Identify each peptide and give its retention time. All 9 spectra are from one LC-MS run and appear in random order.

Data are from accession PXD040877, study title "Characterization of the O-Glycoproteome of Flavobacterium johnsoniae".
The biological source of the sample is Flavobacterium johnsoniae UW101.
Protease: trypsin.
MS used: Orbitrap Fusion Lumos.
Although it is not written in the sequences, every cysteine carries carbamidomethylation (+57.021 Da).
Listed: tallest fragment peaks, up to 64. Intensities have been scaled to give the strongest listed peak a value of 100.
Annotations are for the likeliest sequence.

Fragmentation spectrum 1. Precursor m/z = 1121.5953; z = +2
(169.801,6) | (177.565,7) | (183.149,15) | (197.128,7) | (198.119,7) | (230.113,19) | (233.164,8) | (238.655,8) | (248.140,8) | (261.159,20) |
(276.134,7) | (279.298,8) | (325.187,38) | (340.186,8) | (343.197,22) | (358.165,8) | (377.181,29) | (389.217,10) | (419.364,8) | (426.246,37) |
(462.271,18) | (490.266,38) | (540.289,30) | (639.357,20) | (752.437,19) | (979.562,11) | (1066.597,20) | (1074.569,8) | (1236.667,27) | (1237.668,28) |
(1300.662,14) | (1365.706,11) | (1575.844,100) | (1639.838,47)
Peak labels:
197.128: b2-H2O
230.113: int TQ
233.164: int FL-CO
248.140: int QF-CO
261.159: int FL
276.134: int QF
325.187: b3-H2O
340.186: int PLE
343.197: b3
377.181: int TQF
389.217: int QFL
426.246: y4
462.271: a4
490.266: b4
540.289: y5
639.357: y6
752.437: y7
979.562: y9
1066.597: y10
1236.667: y12-CH4SO
1237.668: y12-CH4SO M+1
1300.662: y12
1365.706: y13-CH4SO
1575.844: y15-CH4SO
1639.838: y15
ID: ITQFLPLESM[Oxidation]SNLIVNPGPR
Match confidence: 99%
RT: 48.3 min

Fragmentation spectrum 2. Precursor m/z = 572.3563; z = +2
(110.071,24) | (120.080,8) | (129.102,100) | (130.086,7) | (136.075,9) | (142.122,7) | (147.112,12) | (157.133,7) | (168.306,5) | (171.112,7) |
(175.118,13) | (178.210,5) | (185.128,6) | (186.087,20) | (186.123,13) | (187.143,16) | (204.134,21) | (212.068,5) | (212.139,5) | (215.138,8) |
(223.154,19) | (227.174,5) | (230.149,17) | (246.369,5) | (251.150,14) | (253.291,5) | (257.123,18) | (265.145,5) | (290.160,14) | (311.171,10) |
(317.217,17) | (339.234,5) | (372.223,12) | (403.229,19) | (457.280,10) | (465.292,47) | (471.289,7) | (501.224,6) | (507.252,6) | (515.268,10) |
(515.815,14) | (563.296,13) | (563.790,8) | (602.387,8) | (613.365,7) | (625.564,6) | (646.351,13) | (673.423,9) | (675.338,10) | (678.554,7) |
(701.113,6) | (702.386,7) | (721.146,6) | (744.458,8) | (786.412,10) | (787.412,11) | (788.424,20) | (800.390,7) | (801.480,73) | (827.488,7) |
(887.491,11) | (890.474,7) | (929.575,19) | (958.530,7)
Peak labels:
129.102: y1-H2O
130.086: y1-NH3
147.112: y1
186.123: y2-H2O
187.143: a2
204.134: y2
215.138: b2
317.217: y3
465.292: y10++
471.289: b5
515.815: y11++
602.387: y6
673.423: y7
744.458: y8
801.480: y9
929.575: y10
ID: LTKGAATALLGK
Match confidence: 99%
RT: 27.4 min

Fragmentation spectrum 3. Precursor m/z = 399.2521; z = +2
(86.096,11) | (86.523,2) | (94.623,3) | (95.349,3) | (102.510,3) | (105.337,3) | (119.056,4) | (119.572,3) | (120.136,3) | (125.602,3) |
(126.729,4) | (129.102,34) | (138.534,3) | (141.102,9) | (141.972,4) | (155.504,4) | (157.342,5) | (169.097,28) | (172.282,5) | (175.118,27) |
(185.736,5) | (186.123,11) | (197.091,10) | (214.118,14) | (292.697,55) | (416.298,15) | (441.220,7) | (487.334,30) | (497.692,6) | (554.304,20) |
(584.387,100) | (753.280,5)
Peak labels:
86.096: imm. L/I
141.102: int PA-CO
169.097: int PA
175.118: y1
186.123: a2
197.091: b2-NH3
214.118: b2
292.697: y5++
416.298: y3
487.334: y4
584.387: y5
ID: VNPAIKR
Match confidence: 90%
RT: 19.1 min

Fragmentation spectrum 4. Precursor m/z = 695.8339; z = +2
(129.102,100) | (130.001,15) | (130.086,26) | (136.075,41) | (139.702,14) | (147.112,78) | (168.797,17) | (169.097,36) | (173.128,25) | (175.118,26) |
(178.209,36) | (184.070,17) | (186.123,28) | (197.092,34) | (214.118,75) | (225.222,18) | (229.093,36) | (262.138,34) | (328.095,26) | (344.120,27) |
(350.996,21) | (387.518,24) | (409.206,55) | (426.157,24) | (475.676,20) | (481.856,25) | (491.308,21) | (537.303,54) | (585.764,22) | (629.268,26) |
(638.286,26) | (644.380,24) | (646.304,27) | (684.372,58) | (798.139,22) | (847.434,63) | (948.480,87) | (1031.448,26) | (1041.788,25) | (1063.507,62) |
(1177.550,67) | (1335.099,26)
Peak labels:
129.102: y1-H2O
130.086: y1-NH3
136.075: imm. Y
147.112: y1
186.123: a2
197.092: b2-NH3
214.118: b2
229.093: int NN
262.138: y2
344.120: int NND
409.206: y3
426.157: b4-NH3
537.303: y4
646.304: y10++
684.372: y5
847.434: y6
948.480: y7
1063.507: y8
1177.550: y9
ID: VNNDTYFKFDK
Match confidence: 99%
RT: 30.2 min

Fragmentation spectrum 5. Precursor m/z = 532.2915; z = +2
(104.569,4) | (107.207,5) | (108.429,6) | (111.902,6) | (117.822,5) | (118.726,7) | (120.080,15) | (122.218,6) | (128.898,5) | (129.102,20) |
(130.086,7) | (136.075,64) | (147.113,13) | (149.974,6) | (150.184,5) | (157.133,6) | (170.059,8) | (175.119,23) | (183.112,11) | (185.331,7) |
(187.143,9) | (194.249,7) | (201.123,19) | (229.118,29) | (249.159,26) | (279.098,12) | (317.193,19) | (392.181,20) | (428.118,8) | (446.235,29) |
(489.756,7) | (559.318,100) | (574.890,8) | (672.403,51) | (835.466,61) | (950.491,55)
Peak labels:
136.075: imm. Y
175.119: y1
201.123: a2
229.118: b2
279.098: int DY
317.193: y3
392.181: b3
446.235: y4
559.318: y5
672.403: y6
835.466: y7
950.491: y8
ID: IDYILEAAR
Match confidence: 99%
RT: 37.3 min

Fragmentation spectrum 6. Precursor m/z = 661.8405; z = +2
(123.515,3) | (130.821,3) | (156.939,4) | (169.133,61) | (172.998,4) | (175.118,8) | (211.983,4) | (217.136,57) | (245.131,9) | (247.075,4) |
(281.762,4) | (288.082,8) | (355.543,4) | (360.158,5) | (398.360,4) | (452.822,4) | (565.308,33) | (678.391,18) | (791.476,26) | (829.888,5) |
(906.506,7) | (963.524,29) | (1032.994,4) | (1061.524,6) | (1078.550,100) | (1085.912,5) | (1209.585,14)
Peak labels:
175.118: y1
217.136: a2
245.131: b2
247.075: int MD
288.082: int DGD
360.158: b3
565.308: y4
678.391: y5
791.476: y6
906.506: y7
963.524: y8
1061.524: y9-NH3
1078.550: y9
1209.585: y10
ID: LMDGDLIYNLR
Match confidence: 99%
RT: 44.1 min

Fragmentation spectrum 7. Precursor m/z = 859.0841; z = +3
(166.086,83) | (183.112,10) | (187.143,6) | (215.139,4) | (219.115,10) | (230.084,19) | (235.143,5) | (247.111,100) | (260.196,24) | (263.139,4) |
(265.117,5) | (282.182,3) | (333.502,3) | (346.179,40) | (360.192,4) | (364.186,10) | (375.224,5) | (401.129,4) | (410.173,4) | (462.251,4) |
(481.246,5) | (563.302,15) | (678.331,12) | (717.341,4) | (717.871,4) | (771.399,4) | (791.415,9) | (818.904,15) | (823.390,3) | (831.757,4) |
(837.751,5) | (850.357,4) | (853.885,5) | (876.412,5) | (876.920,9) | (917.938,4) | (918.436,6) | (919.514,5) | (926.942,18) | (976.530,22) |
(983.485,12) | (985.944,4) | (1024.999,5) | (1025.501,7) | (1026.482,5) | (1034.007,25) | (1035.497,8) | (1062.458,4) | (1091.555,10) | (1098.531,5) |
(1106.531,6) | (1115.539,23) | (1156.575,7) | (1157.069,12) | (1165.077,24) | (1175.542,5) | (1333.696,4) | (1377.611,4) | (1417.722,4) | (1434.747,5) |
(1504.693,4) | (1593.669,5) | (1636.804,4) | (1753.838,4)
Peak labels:
183.112: b2-CH4SO
187.143: int TL-CO
215.139: int TL
219.115: a2
235.143: int VY-CO
247.111: b2
260.196: y2
263.139: int VY
265.117: int YT
282.182: b3-CH4SO
346.179: b3
364.186: int VYT
375.224: y3
410.173: int M[Oxidation]VY
462.251: y4
563.302: y5
678.331: y6
717.871: y13++
791.415: y7
818.904: y15++
837.751: prec-CH4SO+++
876.412: y16++
876.920: y16++ M+1
917.938: y17-H2O++
918.436: y17-NH3++
919.514: y8
926.942: y17++
976.530: y9
983.485: y18++
1024.999: y19-H2O++
1025.501: y19-NH3++
1026.482: b9
1034.007: y19++
1091.555: y10
1106.531: y20-H2O++
1115.539: y20++
1165.077: y21++
1333.696: y12
1417.722: y13-NH3
1434.747: y13
1636.804: y15
ID: VM[Oxidation]VYTLTDSDTNKDGKIDTSDIK
Match confidence: 99%
RT: 32.1 min

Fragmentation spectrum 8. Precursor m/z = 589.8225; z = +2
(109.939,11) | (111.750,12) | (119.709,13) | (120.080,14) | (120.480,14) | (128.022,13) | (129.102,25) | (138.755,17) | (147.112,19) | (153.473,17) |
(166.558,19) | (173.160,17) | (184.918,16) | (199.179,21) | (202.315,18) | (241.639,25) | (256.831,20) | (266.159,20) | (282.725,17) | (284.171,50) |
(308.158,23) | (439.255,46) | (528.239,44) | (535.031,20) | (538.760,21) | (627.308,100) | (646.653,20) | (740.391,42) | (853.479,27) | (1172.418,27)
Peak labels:
129.102: y1-H2O
147.112: y1
266.159: y2-H2O
284.171: y2
308.158: b3-H2O
439.255: b4
528.239: y4
627.308: y5
740.391: y6
853.479: y7
ID: [Gln->pyro-Glu]-QTILIVEDHK
Match confidence: 99%
RT: 38.9 min

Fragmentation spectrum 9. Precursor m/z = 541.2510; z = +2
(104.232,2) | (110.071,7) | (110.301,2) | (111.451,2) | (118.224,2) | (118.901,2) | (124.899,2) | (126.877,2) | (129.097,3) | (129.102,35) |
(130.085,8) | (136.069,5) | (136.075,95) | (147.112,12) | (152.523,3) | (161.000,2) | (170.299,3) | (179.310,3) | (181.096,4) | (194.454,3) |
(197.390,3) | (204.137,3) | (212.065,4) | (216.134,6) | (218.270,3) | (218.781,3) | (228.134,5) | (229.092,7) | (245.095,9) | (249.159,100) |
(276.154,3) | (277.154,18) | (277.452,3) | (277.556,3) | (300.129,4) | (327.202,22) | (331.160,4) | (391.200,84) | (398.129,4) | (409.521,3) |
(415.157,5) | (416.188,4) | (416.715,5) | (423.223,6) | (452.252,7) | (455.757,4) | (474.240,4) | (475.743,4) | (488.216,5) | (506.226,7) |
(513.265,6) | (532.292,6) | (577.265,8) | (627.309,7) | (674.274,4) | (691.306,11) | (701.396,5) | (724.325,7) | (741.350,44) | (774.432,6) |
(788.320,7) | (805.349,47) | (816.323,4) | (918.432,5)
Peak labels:
129.102: y1-H2O
130.085: y1-NH3
136.075: imm. Y
147.112: y1
228.134: int IN
229.092: int NN
245.095: int PM[Oxidation]
249.159: a2
277.154: b2
300.129: int NNA
327.202: y3-CH4SO
391.200: b3
415.157: int NNAD
488.216: b4-NH3
506.226: y4
513.265: y5-CH4SO
577.265: y5
627.309: y6-CH4SO
674.274: b6-NH3
691.306: b6
741.350: y7-CH4SO
788.320: y7-NH3
805.349: y7
918.432: y8
ID: YINNADPM[Oxidation]K
Match confidence: 99%
RT: 20.9 min